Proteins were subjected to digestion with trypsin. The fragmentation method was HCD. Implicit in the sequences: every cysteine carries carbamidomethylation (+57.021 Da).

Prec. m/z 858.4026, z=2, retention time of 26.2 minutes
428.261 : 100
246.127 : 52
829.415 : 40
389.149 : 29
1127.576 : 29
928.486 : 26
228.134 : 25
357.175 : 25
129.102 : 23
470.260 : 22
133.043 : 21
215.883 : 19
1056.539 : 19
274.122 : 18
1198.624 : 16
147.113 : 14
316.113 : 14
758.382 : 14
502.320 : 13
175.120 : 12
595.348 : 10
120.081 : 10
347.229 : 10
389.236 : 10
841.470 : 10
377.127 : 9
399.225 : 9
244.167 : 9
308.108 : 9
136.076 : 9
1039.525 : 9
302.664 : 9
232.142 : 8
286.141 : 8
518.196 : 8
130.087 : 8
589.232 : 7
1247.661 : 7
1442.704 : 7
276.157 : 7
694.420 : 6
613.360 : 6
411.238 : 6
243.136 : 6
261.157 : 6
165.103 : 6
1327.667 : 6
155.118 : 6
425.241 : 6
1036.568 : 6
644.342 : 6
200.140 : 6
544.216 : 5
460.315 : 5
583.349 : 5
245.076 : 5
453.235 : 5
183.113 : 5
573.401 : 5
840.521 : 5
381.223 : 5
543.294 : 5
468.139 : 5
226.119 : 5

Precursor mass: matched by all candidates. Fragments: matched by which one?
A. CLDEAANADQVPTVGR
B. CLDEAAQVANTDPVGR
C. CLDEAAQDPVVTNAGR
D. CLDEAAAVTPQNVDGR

Answer: B
Count the b and y ions that match: 11 for A, 17 for B, 12 for C and 11 for D.

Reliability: 0.99
What each peak is: 175.120 = y1; 232.142 = y2; 428.261 = y4; 543.294 = y5; 644.342 = y6; 758.382 = y7; 829.415 = y8; 928.486 = y9; 1056.539 = y10; 1127.576 = y11; 1198.624 = y12; 1327.667 = y13; 1442.704 = y14; 274.122 = b2; 389.149 = b3; 518.196 = b4; 589.232 = b5; 411.238 = y4-NH3; 1039.525 = y10-NH3; 133.043 = a1; 246.127 = a2; 200.140 = int. QV-CO; 228.134 = int. QV; 245.076 = int. DE; 316.113 = int. DEA